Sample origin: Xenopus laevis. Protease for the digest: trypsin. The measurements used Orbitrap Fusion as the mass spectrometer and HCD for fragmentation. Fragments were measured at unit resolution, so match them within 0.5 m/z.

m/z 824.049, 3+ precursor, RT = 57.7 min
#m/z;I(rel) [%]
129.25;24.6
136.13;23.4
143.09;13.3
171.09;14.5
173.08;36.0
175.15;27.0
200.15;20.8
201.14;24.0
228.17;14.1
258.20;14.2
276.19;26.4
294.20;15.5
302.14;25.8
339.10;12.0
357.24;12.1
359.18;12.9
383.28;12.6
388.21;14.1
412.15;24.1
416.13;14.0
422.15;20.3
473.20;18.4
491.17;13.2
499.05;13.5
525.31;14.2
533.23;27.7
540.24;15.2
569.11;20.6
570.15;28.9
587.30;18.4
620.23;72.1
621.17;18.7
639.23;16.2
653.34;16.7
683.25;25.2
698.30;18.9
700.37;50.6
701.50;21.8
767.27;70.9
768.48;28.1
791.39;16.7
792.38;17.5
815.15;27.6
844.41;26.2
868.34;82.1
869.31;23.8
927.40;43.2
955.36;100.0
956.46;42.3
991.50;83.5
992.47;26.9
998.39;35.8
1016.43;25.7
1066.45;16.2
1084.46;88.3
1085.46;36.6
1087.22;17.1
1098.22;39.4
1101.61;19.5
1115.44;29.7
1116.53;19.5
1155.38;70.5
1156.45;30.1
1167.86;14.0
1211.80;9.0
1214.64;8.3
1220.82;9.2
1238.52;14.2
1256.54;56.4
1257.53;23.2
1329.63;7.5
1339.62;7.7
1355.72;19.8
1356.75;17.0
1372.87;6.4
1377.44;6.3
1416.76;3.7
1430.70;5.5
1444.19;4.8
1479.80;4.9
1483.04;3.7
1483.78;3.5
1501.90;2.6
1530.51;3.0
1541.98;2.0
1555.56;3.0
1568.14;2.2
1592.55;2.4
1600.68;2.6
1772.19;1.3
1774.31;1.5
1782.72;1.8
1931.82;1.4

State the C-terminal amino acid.
Arginine (R).

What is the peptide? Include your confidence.
AADSQNIGDSGVVTAESTFSQETR
Estimated confidence: near certain

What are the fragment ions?
143.09 (b_2+), 173.08 (b_4++), 175.15 (y_1+), 276.19 (y_2+), 294.20 (b_6++), 388.21 (y_3-NH3+), 473.20 (b_5+), 533.23 (y_4+), 569.11 (b_6-H2O+), 570.15 (b_6-NH3+), 587.30 (b_6+), 620.23 (y_5+), 621.17 (y_5+ isotope), 683.25 (b_7-NH3+), 700.37 (b_7+), 701.50 (b_7+ isotope), 767.27 (y_6+), 868.34 (y_7+), 869.31 (y_7+ isotope), 955.36 (y_8+), 956.46 (y_8+ isotope), 998.39 (b_11-H2O+), 1016.43 (b_11+), 1066.45 (y_9-H2O+), 1084.46 (y_9+), 1085.46 (y_9+ isotope), 1098.22 (b_22++), 1115.44 (b_12+), 1116.53 (b_12+ isotope), 1155.38 (y_10+), 1156.45 (y_10+ isotope), 1214.64 (b_13+), 1238.52 (y_11-H2O+), 1256.54 (y_11+), 1257.53 (y_11+ isotope), 1355.72 (y_12+), 1356.75 (y_12+ isotope)